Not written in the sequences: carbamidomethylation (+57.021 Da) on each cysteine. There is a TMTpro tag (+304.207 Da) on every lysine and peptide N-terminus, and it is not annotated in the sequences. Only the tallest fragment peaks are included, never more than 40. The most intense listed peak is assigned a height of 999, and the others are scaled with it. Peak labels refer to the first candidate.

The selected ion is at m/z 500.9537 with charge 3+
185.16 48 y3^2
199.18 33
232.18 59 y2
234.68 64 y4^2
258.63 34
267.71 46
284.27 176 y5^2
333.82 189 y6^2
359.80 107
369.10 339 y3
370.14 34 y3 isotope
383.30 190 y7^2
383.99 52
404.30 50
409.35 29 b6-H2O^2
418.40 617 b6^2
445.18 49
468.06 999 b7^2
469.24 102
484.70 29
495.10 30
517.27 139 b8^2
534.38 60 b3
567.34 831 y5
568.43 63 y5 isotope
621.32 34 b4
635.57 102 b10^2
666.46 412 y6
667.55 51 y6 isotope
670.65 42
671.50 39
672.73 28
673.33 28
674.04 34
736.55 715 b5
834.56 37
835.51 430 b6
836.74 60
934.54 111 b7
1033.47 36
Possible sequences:
1) ASASDVVVVHGR - almost certain, 99%
Modified residues: only the fixed ones
Precursor error: +0.8 ppm
Backbone bonds with an ion: 8 of 11
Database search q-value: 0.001
Precursor neutral mass: 1499.839 Da
Cleavage: one end was not made by the enzyme
Order taken from the database: A1-A3, G11-R12

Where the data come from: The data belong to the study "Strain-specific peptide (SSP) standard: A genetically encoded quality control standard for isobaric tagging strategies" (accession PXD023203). The material is from Mus musculus. Sample details: material: liver; mixed channels: liver from 8 mouse strains (129S1/SvImJ, A/J, C57BL/6J, CAST/EiJ, NOD/ShiLtJ, NZO/HlLtJ, PWK/PhJ, WSB/EiJ). The sample was digested using trypsin. Instrument used: Orbitrap Eclipse. Fragmentation used: CID. MS2 resolution: low (0.5 m/z tolerance).